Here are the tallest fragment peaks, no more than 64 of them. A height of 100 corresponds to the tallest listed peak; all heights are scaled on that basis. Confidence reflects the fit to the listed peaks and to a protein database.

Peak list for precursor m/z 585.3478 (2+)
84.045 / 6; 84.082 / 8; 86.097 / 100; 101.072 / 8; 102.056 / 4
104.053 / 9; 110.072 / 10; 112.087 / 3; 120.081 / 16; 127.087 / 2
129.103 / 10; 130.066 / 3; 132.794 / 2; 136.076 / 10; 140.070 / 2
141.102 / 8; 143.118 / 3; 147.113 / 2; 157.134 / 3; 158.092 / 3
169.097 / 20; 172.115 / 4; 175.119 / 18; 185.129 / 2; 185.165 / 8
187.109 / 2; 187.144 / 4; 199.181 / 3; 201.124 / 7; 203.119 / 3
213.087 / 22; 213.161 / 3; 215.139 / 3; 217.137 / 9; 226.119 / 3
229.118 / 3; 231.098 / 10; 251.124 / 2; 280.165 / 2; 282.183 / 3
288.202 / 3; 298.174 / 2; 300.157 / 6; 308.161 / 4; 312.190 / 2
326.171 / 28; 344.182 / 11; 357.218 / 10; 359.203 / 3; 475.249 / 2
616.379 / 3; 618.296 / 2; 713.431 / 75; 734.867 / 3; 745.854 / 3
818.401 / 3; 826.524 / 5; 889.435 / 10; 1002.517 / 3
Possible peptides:
1. ETLLPGAVLTR (confidence 98%)
Formula: C52H92N14O16
Monoisotopic mass: 1168.6816 Da
Intensity explained: 60%
Cleavages seen: 5 of 10
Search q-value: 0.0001
Protein: Protein nucleotidyltransferase YdiU (ydiU, A1B9D0)
Taxon: Paracoccus denitrificans
Measured neutral mass: 1168.681 Da
Labelled peaks:
- 84.045: imm(E-18)
- 86.097: imm(L/I)
- 102.056: a1
- 112.087: imm(R-17)
- 158.092: y1-17
- 175.119: y1
- 185.165: VL-28 internal
- 187.144: TL-28 internal
- 213.087: b2-18
- 213.161: VL internal
- 215.139: TL internal
- 226.119: PGA internal
- 231.098: b2
- 326.171: b3-18
- 344.182: b3
- 357.218: y7(2+)
- 616.379: y6
- 713.431: y7

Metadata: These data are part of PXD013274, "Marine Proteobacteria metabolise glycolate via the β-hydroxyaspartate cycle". Organism(s): Paracoccus denitrificans PD1222. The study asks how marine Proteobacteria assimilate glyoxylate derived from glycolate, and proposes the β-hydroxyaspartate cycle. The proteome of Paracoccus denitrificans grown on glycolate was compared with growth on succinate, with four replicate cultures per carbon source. Conditions of this sample: strain: PD1222; material: cells; time: mid-exponential phase; extract: SDS lysate, tryptic peptides (SP3). Proteins were proteolysed with trypsin. These spectra were measured on Q Exactive.